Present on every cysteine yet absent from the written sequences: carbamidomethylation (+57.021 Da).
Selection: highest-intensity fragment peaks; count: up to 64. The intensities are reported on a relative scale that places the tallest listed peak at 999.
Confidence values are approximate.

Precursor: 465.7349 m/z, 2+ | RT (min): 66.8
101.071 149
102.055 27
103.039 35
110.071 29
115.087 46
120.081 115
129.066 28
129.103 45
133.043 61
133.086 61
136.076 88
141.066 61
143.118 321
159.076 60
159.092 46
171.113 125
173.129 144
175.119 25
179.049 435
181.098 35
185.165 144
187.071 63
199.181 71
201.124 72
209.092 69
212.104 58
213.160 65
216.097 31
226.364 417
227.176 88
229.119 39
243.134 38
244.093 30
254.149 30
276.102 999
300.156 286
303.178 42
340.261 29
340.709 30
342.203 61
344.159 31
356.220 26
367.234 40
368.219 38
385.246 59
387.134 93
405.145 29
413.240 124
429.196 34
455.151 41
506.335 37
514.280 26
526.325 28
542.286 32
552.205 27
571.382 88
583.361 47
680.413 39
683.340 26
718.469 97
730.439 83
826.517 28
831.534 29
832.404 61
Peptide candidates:
1) ADLLLEPC 99%
Elemental formula: C40H67N9O14S
Calculated monoisotopic mass: 929.4528 Da
Precursor mass error: +2.6 ppm
Share of listed intensity explained: 41%
Backbone bonds with an ion: 6 of 7
Measured neutral mass: 929.455 Da
Cleavage: one end was not made by the enzyme
Peak labels:
- 179.049: y1
- 276.102: y2
- 405.145: y3
- 187.071: b2
- 300.156: b3
- 413.240: b4
- 526.325: b5
- 387.134: y3-H2O
- 159.076: a2
- 385.246: a4
- 340.261: LLL internal
- 342.203: DLL internal
- 356.220: LLE internal
- 102.055: Imm-E
- 133.043: Imm-C(cam)

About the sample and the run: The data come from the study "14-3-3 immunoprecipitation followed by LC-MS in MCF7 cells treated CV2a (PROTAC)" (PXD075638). Sampled organism(s): Homo sapiens. Peptides were produced with trypsin as the protease. MS instrument: Orbitrap Exploris 480 | fragmentation: HCD.